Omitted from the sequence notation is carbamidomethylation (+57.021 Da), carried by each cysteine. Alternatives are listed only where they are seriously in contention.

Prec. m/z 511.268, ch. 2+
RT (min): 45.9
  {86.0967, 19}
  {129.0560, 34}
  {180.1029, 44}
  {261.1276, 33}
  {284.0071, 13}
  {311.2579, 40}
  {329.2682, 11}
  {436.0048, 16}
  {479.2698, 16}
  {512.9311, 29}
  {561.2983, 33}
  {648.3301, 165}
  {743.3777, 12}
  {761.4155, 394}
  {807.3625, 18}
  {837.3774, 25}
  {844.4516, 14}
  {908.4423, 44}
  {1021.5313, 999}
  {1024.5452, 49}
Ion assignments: Imm-L/I (86.0967), b2 (261.1276), precursor-CH4SO²⁺ (479.2698), y5 (561.2983), y6 (648.3301), y7 (761.4155), y8-CH4SO (844.4516), y8 (908.4423), precursor (1021.5313)
Leading candidate: IM[+15.9949]LSGEVTR
Est. probability: 99%
Not ruled out: nothing close
Formula: C42H76N12O15S | Monoisotopic mass: 1020.5274 Da | Cleavages seen: 4 of 8 | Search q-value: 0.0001

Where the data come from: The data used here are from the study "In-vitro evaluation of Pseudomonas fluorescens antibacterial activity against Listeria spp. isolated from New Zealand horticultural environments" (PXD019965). organism=Pseudomonas fluorescens. Experimental condition: material: cells; medium: BHI broth; time: 24 h growth; extract: whole-cell lysate, tryptic digest. Proteolytic enzyme: trypsin. Spectrometer: TripleTOF 6600.